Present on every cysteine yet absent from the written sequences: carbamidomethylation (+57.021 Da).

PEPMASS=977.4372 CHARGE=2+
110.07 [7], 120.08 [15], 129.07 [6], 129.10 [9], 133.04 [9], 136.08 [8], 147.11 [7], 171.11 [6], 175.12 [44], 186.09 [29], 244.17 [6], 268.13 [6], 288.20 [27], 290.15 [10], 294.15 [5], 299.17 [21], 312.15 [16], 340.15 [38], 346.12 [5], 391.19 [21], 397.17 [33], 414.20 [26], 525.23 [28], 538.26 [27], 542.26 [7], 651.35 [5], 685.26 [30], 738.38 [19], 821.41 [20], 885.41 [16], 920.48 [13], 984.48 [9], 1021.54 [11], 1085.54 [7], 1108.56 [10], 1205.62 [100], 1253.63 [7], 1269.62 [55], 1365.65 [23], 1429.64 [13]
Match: [-17.0265]-QDLGQCPSTVM[+15.9949]SLFTDR (confidence 99%)
Chemical formula: C81H128N22O30S2; Theoretical neutral mass: 1952.8608 Da; Intensity explained: 88%; Cleavages seen: 13 of 16; Order not fixed by the main ion series: Q1-L3, P7-S8
Annotated peaks:
- y1, 175.12
- y2, 290.15
- y3, 391.19
- y4, 538.26
- y5, 651.35
- y6, 738.38
- y7, 885.41
- y8, 984.48
- y9, 1085.54
- y11, 1269.62
- y12, 1429.64
- b3, 340.15
- b4, 397.17
- b5, 525.23
- b6, 685.26
- y7-CH4SO, 821.41
- y8-CH4SO, 920.48
- y9-CH4SO, 1021.54
- y10-CH4SO, 1108.56
- y11-CH4SO, 1205.62
- y12-CH4SO, 1365.65
- a3, 312.15
- LG internal, 171.11
- GQ internal, 186.09
- LGQ internal, 299.17
- GQC internal, 346.12
- DLGQ internal, 414.20
- immonium F, 120.08
- immonium C(cam), 133.04

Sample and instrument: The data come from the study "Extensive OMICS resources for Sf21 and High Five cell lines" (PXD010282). The study's record names Spodoptera frugiperda and Trichoplusia ni. Conditions of this sample: strain: Sf21; material: cells; extract: tryptic peptides, high pH reversed-phase prefractionated; method: MaxQuant Andromeda peak list, HCD FTMS. Protein cleavage by trypsin. Charge deconvolution was applied to those fragments whose charge was readable.